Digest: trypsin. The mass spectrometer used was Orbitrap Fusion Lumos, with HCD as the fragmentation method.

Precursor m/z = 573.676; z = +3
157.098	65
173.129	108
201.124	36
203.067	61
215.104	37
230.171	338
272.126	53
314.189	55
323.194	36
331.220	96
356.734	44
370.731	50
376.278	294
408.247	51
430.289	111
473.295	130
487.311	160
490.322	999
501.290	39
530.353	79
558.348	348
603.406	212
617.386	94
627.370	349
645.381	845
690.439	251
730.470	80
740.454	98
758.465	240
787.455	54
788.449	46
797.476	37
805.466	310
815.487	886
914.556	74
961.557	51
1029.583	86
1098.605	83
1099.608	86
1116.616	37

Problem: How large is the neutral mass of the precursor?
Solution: Multiplying (m/z − 1.00728) by 3 gives a neutral mass of 1718.006 Da.

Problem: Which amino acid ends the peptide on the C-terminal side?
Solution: K (lysine).

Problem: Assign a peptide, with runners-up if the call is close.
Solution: [TMT6plex]-TVGASLGVDSLNK[TMT6plex], 99%

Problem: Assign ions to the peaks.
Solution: 376.278 = y1 +K[TMT6plex] | 490.322 = y2 +N | 603.406 = y3 +L | 690.439 = y4 +S | 805.466 = y5 +D | 961.557 = y7 +GV | 331.220 = b1 +[TMT6plex]-T | 430.289 = b2 +V | 487.311 = b3 +G | 558.348 = b4 +A | 645.381 = b5 +S | 758.465 = b6 +L | 815.487 = b7 +G | 914.556 = b8 +V | 1029.583 = b9 +D | 1116.616 = b10 +S | 473.295 = y2-NH3 | 787.455 = y5-H2O | 627.370 = b5-H2O | 740.454 = b6-H2O | 797.476 = b7-H2O | 1098.605 = b10-H2O | 530.353 = a4 | 617.386 = a5 | 730.470 = a6 | 157.098 = VG internal | 173.129 = SL-CO internal | 201.124 = SL internal | 203.067 = DS internal | 215.104 = VD internal | 272.126 = GVD internal | 230.171 = tag ion | 1099.608 = b10-H2O isotope